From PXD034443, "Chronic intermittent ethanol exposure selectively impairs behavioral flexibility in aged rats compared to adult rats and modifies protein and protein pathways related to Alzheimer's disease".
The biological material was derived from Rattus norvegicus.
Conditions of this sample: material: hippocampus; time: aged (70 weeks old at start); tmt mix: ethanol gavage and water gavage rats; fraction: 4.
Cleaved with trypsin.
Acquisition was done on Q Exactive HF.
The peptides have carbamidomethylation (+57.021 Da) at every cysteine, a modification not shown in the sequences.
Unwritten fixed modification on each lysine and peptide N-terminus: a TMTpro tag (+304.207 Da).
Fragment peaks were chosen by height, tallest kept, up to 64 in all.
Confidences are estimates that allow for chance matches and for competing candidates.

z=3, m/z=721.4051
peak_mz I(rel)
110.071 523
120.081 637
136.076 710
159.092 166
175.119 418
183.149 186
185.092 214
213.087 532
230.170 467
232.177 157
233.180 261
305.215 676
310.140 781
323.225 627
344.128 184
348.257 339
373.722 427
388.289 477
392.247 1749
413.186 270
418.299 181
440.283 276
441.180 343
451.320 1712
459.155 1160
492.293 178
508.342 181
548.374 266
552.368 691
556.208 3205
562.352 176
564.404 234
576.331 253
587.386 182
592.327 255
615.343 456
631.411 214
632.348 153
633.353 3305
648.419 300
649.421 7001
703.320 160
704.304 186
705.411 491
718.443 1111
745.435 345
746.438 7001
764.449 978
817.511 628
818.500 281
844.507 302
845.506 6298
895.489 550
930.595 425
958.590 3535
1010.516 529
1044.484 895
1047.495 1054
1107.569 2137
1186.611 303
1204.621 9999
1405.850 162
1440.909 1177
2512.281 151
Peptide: SPSGLVLPPDMDPTK (confidence 0.99)
Mods: only the fixed ones
Chemical formula: C84[13C]14H162N18[15N]4O29S
Precursor mass error: -0.7 ppm
Backbone bonds with an ion: 13 of 14
Source protein: Sorbin and SH3 domain containing 1 (Sorbs1, A0ABK0LDC1)
Residues: 48-62
Taxon: Rattus norvegicus
Fragment matches: internal PS (185.092); internal PD (213.087); intact tag (305.215); internal PPD (310.140); internal PDM (344.128); y4-H2O++ (373.722); b1 (392.247); internal PPDM (441.180); y1 (451.320); internal PDMD (459.155); y2 (552.368); internal PPDMD (556.208); b3 (576.331); b4-H2O (615.343); y3-H2O (631.411); b4 (633.353); y3 (649.421); a5 (718.443); b5 (746.438); y4 (764.449); a6 (817.511); b6 (845.506); y5 (895.489); a7 (930.595); b7 (958.590); y6 (1010.516); y7 (1107.569); y8-H2O (1186.611); y8 (1204.621)